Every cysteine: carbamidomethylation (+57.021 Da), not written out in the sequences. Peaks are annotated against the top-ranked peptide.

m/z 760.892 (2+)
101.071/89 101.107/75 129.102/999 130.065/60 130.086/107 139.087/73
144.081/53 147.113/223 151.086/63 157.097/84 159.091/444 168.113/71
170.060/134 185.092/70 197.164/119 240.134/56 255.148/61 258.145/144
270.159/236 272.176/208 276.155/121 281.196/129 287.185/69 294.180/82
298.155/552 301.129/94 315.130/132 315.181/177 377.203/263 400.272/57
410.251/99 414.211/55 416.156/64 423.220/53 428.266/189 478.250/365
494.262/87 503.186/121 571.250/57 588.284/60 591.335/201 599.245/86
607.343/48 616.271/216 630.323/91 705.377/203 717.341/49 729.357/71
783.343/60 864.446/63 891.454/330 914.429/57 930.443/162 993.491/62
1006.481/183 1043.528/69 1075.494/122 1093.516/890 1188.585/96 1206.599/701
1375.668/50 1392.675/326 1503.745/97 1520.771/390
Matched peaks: 147.113 [y1], 276.155 [y2], 377.203 [y3], 478.250 [y4], 591.335 [y5], 705.377 [y6], 891.454 [y7], 1006.481 [y8], 1093.516 [y9], 1206.599 [y10], 1392.675 [y11], 315.181 [b2], 428.266 [b3], 630.323 [b5], 930.443 [b7], 1043.528 [b8], 129.102 [y1-H2O], 130.086 [y1-NH3], 258.145 [y2-H2O], 1188.585 [y10-H2O], 298.155 [b2-NH3], 410.251 [b3-H2O], 101.107 [a1], 287.185 [a2], 400.272 [a3], 1520.771 [p], 301.129 [WN internal], 414.211 [WNL internal], 416.156 [DWN internal], 503.186 [SDWN internal], 159.091 [W immonium]
Assignment: KWISDWNLTTEK (0.99)
Chemical formula: C70H105N17O21
Calculated mass: 1519.7671 Da
Intensity explained: 73%
Cleavages seen: 11 of 11
Neutral mass: 1519.769 Da
Stretches of unproven order: none

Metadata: Digestion: trypsin. The experiment used Orbitrap Fusion Lumos as its mass spectrometer.